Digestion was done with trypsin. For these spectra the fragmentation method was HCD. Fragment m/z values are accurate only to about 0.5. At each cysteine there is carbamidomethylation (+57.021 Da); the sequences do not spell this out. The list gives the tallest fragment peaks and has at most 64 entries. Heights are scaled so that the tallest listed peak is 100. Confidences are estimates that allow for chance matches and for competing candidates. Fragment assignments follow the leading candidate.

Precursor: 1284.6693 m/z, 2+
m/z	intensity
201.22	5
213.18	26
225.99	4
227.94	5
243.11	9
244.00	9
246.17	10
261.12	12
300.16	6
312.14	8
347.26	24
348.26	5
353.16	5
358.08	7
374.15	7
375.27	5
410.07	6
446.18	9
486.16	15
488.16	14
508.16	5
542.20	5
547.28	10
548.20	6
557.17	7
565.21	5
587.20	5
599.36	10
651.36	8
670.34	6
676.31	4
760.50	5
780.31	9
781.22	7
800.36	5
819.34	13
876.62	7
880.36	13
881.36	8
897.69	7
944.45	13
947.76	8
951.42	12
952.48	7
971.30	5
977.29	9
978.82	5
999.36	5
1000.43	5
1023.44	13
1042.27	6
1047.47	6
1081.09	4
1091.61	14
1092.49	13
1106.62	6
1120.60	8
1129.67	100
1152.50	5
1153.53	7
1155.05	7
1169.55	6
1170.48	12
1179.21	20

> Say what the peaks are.
246.17 (y2 +VK), 347.26 (y3 +T), 446.18 (y4 +V), 547.28 (y5 +T), 676.31 (y6 +E), 880.36 (y8 +GF), 951.42 (y9 +A), 944.45 (y19^2), 1023.44 (y21^2 +SA), 213.18 (b2 +VI), 312.14 (b3 +V), 819.34 (b8), 977.29 (b10 +GT), 1091.61 (b11 +N), 1170.48 (b12-H2O), 881.36 (y8+i), 952.48 (y9+i)

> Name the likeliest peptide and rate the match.
VIVPDSAHGTNPASATVAGFETVTVK
Conf.: 0.99
Alternative assignments: none

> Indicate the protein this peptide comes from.
Probable glycine dehydrogenase (decarboxylating) subunit 2 (gcvPB, P54377), residues 166 to 191.

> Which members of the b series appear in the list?
b2, b3, b8, b10 and b11.

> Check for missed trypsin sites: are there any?
Missed cleavages: none.